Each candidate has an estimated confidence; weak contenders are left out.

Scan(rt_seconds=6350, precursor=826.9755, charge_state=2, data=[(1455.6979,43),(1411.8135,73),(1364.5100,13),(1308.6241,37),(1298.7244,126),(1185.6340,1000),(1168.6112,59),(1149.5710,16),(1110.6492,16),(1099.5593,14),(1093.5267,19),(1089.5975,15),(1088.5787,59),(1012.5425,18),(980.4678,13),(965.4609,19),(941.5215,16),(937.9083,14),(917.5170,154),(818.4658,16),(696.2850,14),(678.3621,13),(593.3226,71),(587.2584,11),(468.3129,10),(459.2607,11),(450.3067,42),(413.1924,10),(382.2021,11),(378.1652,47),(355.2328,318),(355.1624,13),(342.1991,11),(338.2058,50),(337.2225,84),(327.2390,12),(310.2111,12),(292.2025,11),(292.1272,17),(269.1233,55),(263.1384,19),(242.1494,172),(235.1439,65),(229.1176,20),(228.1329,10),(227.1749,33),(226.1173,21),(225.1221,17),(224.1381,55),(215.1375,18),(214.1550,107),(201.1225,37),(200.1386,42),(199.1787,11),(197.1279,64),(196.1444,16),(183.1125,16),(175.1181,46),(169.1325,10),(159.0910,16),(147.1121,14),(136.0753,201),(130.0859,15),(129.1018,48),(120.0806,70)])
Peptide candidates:
* QLLLPGNPQGTFLVR | high, 90%
PTMs: none | Molecular formula: C76H125N21O20 | Cleavages seen: 6 of 14 | Protein: Tyrosine-protein kinase (MEDL_53516, A0A8S3U615) | Residues: 135-149
Marked peaks:
y1+ +R 175.1181
y8+ 917.5170
y8++ 459.2607
y10+ +GN 1088.5787
y11+ +P 1185.6340
y11++ 593.3226
y12+ +L 1298.7244
y13+ +L 1411.8135
b2+ +QL 242.1494
b3+ +L 355.2328
b4+ +L 468.3129
y11-NH3+ 1168.6112
b2-H2O+ 224.1381
b2-NH3+ 225.1221
b3-H2O+ 337.2225
b3-NH3+ 338.2058
b4-H2O+ 450.3067
a2+ 214.1550
a3+ 327.2390
precursor-NH3++ 818.4658
internal LL-CO 199.1787
internal PQ 226.1173
internal LL 227.1749
internal PGN 269.1233
immonium F 120.0806

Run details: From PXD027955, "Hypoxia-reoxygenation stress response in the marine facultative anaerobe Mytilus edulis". Sample origin: Mytilus edulis. The sample: material: digestive gland mitochondria; extract: phosphoprotein enrichment; treatment: normoxic control. The peptides result from digestion with trypsin. Instrument for these spectra: Q Exactive.